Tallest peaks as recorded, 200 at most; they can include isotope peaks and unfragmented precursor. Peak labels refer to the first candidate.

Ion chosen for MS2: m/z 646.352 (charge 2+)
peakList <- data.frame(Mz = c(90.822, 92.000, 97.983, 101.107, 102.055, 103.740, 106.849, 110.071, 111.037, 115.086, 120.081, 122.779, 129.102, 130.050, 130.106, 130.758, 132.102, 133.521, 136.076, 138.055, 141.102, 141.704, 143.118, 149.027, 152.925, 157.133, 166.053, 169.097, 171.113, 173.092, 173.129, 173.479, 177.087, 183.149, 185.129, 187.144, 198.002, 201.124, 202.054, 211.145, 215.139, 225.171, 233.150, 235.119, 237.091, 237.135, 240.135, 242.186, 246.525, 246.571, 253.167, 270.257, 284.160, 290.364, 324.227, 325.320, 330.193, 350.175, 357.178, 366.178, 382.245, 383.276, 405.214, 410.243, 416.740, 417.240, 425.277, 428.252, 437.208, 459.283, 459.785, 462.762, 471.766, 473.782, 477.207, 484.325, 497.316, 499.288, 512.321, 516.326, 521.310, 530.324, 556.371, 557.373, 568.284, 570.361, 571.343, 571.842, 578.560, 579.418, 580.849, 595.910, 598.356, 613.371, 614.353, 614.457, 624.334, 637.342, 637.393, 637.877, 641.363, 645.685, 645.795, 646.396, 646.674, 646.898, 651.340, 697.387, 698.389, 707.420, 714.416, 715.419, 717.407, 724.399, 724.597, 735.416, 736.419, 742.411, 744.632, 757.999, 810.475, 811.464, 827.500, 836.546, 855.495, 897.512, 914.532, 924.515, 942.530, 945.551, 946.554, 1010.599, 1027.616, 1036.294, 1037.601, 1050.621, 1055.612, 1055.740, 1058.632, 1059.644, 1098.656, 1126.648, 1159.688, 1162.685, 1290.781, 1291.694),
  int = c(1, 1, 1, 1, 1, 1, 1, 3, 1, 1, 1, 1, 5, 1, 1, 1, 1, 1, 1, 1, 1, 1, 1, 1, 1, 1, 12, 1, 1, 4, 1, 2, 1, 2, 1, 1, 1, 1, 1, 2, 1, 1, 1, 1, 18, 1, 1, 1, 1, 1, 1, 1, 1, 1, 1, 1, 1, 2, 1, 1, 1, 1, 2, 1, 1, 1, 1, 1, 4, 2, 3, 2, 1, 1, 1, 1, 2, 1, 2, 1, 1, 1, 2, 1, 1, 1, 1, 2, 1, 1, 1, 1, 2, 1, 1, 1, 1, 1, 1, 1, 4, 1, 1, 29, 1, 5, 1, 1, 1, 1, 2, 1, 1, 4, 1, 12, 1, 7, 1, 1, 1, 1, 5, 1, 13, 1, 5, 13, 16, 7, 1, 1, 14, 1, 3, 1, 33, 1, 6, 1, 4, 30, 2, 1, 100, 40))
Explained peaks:
  166.053 y1
  237.091 y2
  350.175 y3
  437.208 y4
  651.340 y6
  383.276 b3
  512.321 b4
  641.363 b5
  742.411 b6
  855.495 b7
  428.252 b7(2+)
  942.530 b8
  471.766 b8(2+)
  1055.612 b9
  1126.648 b10
  173.092 y2-CH4SO
  253.167 b2-NH3
  624.334 b5-NH3
  724.399 b6-H2O
  924.515 b8-H2O
  462.762 b8-H2O(2+)
  1037.601 b9-H2O
  484.325 a4
  613.371 a5
  714.416 a6
  827.500 a7
  914.532 a8
  1027.616 a9
  1098.656 a10
  614.353 precursor-CH4SO(2+)
  637.342 precursor-H2O(2+)
  1291.694 precursor
  157.133 int IA-CO
  173.129 int IS-CO
  185.129 int IA
  187.144 int TI-CO
  201.124 int IS
  215.139 int TI
  102.055 immonium E
  715.419 a6 13C
Top candidate: RLIEETISIAM[+15.9949]
Confidence in the match: confident
Modifications: oxidation on M11 | Formula: C55H98N14O19S | Calculated mass: 1290.6853 Da | Backbone bonds with an ion: 8 of 10 | Source protein: Golgi SNAP receptor complex member 1 (GOSR1, O95249)
Another precursor seems to contribute: KLQEVHPLLTL (2+, m/z 645.89): y1 132.102, y2 233.150, b2 242.186, b4 499.288, y5 556.371, b5 598.356, b6 735.416, b8 945.551, b9 1058.632, b10 1159.688, y10 1162.685

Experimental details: Origin (species): Homo sapiens. Sample details: run type: fraction series; strain: SK-N-MC expressing HLA-A*02:01; material: cells; health: Ewing sarcoma; treatment: untreated; extract: HLA class I peptides (bb7.2 immunoprecipitation); fraction: 9. The peptides were measured without protease digestion. The mass spectrometer used for acquisition was Orbitrap Fusion.